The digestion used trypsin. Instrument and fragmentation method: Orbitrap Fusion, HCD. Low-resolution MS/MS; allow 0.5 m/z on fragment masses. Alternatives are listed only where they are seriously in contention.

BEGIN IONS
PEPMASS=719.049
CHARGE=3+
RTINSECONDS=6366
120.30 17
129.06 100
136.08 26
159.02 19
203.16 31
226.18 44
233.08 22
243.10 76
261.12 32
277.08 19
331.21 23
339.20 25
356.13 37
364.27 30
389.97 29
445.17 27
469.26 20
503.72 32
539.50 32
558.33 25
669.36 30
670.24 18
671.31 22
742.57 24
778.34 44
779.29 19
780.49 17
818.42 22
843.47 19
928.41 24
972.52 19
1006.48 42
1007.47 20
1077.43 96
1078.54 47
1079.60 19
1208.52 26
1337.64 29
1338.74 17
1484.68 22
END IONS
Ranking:
1. IIHPMGEIDAMEFLINKLA [99%]
Modified residues: none
Formula: C98H159N23O27S2
Intensity explained: 52%
Cleavage: one end was not made by the enzyme
Residues whose order the peaks leave open: I1-H3, P4-E7, I8-D9, L18-A19
Peak identities:
203.16,y2
331.21,y3
364.27,b3
389.97,b7++
445.17,y4
503.72,b9++
539.50,b10++
558.33,y5
669.36,b12++
671.31,y6
742.57,b13++
778.34,b7
779.29,b7 isotope
818.42,y7
1006.48,b9
1007.47,b9 isotope
1077.43,b10
1208.52,b11
1337.64,b12
1338.74,b12 isotope
1484.68,b13